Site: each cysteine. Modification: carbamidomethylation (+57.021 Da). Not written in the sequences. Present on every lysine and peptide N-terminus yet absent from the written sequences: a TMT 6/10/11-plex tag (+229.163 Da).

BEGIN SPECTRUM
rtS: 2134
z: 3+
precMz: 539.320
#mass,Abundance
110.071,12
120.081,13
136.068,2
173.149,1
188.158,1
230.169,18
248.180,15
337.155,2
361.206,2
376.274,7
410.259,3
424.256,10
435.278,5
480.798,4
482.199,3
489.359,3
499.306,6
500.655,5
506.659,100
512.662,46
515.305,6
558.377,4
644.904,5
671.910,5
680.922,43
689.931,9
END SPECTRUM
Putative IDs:
  MKELS[+79.9663]LK, 99%
Modifications: phosphorylation on S5
Theoretical neutral mass: 1614.9389 Da
Explained intensity: 46%
Bonds covered: 5 of 6
Fragment assignments: 230.169 [cleaved tag], 361.206 [b1], 376.274 [y1], 424.256 [b3^2], 480.798 [b4^2], 489.359 [y2], 506.659 [p-H3PO4^3], 515.305 [b5-H3PO4^2], 558.377 [y3-H3PO4]

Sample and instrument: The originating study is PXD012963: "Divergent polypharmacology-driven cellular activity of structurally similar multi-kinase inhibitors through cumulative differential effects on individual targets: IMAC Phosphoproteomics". The sample was prepared from Homo sapiens. The study compares two structurally related multi-kinase inhibitors, foretinib and cabozantinib, in lung cancer cells to explain their different anticancer activity. This dataset holds IMAC phosphoproteomics of H1155 cells treated with either drug or DMSO in duplicate, with all six samples combined in one TMT 6-plex pool and split into fractions. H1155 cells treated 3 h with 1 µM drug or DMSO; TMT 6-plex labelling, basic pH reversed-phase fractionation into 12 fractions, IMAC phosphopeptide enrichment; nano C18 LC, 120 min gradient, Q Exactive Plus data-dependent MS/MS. Recorded for this sample: strain: NCI-H1155; material: cells; health: lung cancer cell line; dose: 1 µM; time: 3 h; extract: IMAC phosphopeptide enrichment; tmt channels: DMSO vehicle, foretinib, cabozantinib (duplicates each). Proteins were subjected to digestion with trypsin.